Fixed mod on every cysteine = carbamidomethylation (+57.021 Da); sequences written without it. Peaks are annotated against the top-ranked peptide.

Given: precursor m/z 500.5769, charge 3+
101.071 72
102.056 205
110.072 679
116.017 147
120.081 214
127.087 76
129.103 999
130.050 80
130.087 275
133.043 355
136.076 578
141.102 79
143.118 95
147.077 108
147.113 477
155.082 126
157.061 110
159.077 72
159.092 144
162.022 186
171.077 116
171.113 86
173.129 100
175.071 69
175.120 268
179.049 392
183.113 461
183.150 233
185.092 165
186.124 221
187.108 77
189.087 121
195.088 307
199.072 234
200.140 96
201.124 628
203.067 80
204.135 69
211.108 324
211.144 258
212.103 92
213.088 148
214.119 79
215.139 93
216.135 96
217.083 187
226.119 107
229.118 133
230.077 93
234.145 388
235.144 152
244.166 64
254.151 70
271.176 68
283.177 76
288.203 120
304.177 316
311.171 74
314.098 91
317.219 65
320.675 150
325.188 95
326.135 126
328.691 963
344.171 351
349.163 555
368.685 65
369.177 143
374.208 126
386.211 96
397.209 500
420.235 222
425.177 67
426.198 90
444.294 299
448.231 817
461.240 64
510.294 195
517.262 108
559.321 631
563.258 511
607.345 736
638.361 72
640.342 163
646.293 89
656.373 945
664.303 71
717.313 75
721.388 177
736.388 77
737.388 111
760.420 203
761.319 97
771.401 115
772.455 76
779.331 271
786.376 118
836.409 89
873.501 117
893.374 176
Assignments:
147.113 → y1
234.145 → y2
397.209 → y3
510.294 → y4
607.345 → y5
304.177 → y5^2+
721.388 → y6
836.409 → y7
195.088 → b2
349.163 → b4
448.231 → b5
563.258 → b6
664.303 → b7
779.331 → b8
893.374 → b9
129.103 → y1-H2O
130.087 → y1-NH3
216.135 → y2-H2O
646.293 → b7-H2O
761.319 → b8-H2O
420.235 → a5
212.103 → int(GPG)
254.151 → int(PGV)
311.171 → int(GPGV)
325.188 → int(NPL)
369.177 → int(PGVD)
374.208 → int(PLY)
461.240 → int(PLYS)
110.072 → Imm-H
136.076 → Imm-Y
Top hit: HGPGVDTDNPLYSK (0.99)
Modifications: none
Chemical formula: C65H98N18O23
Theoretical neutral mass: 1498.7052 Da
Backbone bonds with an ion: 11 of 13
Source protein: Filamin-A-like (LOC116305872, A0A6P8IWE9)
Residues: 1232-1245
Neutral mass: 1498.709 Da
Specificity: one end was not made by the enzyme

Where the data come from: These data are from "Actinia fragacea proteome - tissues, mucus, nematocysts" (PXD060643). The sample analysed here came from Actinia fragacea. Recorded for this sample: extract: SDT buffer protein extract, trypsin digest. The protease here was trypsin. Setup: Q Exactive HF, HCD.